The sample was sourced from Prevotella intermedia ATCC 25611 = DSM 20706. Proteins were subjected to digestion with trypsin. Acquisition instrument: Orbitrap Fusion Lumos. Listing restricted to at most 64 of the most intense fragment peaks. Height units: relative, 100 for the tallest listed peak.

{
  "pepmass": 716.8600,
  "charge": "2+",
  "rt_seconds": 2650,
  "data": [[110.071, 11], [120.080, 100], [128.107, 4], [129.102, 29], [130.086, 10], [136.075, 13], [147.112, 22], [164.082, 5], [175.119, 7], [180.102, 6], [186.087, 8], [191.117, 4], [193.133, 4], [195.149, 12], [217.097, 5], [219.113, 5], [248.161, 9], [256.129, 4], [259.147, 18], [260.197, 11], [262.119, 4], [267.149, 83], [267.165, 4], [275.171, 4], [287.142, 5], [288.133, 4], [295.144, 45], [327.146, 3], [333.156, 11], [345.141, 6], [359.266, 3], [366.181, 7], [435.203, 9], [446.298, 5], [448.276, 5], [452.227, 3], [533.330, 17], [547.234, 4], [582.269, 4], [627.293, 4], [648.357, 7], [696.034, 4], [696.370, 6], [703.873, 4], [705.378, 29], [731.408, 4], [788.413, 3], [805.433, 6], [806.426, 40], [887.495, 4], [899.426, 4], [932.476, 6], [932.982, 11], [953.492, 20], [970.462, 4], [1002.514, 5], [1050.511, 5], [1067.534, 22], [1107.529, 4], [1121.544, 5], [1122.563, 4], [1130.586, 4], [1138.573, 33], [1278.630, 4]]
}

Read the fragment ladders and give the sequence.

The precursor ion (m/z 716.8600, charge 2+) has a neutral mass of 1431.705 Da.

y-ion series, C-terminus onward, starting at 19.018 (water plus a proton):
y1 147.112: +128.094 = K
y2 260.197: +113.085 = L/I
y3 359.266: +99.069 = V
y4 446.298: +87.032 = S
y5 533.330: +87.032 = S
y6 648.357: +115.027 = D
y7 705.378: +57.021 = G
y8 806.426: +101.048 = T
y9 953.492: +147.066 = F
y10 1067.534: +114.042 = N
y11 1138.573: +71.039 = A
Spacing between the final y ion and MH+: 294.14 = a gap consistent with F + F

In the b series, reading runs from the N-terminus and begins at a proton (1.007):
b2 295.144: +294.137 = a gap consistent with F + F
b3 366.181: +71.037 = A
b5 627.293: +261.112 = a gap that may be F + N (this step gives no order)

The steps fix {294.137}ANFTGDSSVLK, where a mass stands for residues that they leave open. Leu and Ile weigh the same, so both are written L.

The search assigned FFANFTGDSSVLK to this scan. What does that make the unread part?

FF accounts for the 294.137 gap (calc. 294.137).
Whole peptide: calculated 1431.703 Da, measured 1431.705.

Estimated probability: 99%
Matched peaks: y1 at 147.112, y2 at 260.197, y3 at 359.266, y4 at 446.298, y5 at 533.330, y6 at 648.357, y7 at 705.378, y8 at 806.426, y9 at 953.492, y10 at 1067.534, y11 at 1138.573, b2 at 295.144, b3 at 366.181, b5 at 627.293, y1-H2O at 129.102, y1-NH3 at 130.086, y8-H2O at 788.413, y10-NH3 at 1050.511, y11-NH3 at 1121.544, a2 at 267.149, internal AN at 186.087, internal FA-CO at 191.117, internal FA at 219.113, internal NF at 262.119, internal FAN at 333.156, imm F at 120.080